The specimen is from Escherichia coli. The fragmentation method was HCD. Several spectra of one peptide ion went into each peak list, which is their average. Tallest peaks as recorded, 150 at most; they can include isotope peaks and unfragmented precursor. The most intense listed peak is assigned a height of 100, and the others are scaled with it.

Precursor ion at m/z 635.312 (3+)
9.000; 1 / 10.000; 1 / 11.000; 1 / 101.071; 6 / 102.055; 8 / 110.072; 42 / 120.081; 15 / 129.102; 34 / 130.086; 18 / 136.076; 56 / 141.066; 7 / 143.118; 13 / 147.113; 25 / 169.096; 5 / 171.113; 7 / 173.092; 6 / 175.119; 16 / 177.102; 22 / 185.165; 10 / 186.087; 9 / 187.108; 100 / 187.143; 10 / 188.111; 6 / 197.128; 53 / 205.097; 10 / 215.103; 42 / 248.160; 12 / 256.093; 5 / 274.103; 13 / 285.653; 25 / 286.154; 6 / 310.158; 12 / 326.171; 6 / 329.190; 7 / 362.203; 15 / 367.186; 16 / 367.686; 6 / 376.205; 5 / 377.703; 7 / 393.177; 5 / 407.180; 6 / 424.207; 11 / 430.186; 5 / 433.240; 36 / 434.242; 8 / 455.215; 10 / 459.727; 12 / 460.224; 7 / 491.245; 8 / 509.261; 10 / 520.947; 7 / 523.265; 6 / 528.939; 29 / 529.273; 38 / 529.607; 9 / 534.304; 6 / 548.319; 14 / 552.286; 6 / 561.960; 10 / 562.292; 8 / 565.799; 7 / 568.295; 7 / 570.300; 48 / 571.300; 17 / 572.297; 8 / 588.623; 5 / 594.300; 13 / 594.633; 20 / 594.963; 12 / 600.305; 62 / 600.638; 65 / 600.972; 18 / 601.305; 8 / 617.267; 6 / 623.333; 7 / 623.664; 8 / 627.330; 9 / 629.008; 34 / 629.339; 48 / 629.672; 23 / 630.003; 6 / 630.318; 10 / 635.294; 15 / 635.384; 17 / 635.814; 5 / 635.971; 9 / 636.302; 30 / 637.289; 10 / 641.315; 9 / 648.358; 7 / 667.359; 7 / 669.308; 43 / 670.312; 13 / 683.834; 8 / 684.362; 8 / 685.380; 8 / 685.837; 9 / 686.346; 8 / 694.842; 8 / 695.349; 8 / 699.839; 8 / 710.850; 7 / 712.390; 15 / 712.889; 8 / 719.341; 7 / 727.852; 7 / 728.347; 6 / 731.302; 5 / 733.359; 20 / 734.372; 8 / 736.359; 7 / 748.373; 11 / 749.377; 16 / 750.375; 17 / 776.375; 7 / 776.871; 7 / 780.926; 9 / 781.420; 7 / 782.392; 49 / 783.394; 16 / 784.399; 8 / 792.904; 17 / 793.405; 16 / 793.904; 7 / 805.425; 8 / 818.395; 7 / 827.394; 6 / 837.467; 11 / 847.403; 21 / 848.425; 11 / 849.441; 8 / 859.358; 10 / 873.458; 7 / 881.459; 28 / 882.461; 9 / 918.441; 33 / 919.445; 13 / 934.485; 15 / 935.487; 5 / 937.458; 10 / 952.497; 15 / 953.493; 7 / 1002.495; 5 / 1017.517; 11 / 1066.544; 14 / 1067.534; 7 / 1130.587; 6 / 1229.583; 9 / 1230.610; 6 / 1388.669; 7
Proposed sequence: DVLM(cam)EEIVANYHANTK - almost certain, 98%
Mods: carbamidomethylation on M4 | Share of listed intensity explained: 35% | Protein match: Phosphate acetyltransferase (pta, P0A9M8) | Residues: 85-100 | Order not shown by the fragments: D1-V2, L3-M4
Fragment assignments: imm(E) 102.055, imm(H) 110.072, y(1)-H2O 129.102, y(1)-NH3 130.086, imm(Y) 136.076, y(1) 147.113, y(3)-NH3++ 173.092, a(2) 187.108, a(2) iso1 188.111, b(2) 215.103, y(2) 248.160, y(5)++ 285.653, y(5)++ iso1 286.154, y(3) 362.203, y(6)++ 367.186, y(6)++ iso1 367.686, y(7)++ 424.207, y(4) 433.240, y(4) iso1 434.242, y(8)++ 459.727, y(8)++ iso1 460.224, y(9)++ 509.261, y(5)-H2O 552.286, y(10)++ 565.799, y(5) 570.300, y(5) iso1 571.300, y(5) iso2 572.297, y(11)++ 630.318, y(12)-H2O++ 685.837, y(12)-H2O++ iso1 686.346, y(12)++ 694.842, y(12)++ iso1 695.349, y(6) 733.359, y(6) iso1 734.372, y(7) 847.403, y(8) 918.441, y(8) iso1 919.445, y(9) 1017.517, y(10) 1130.587, y(12) 1388.669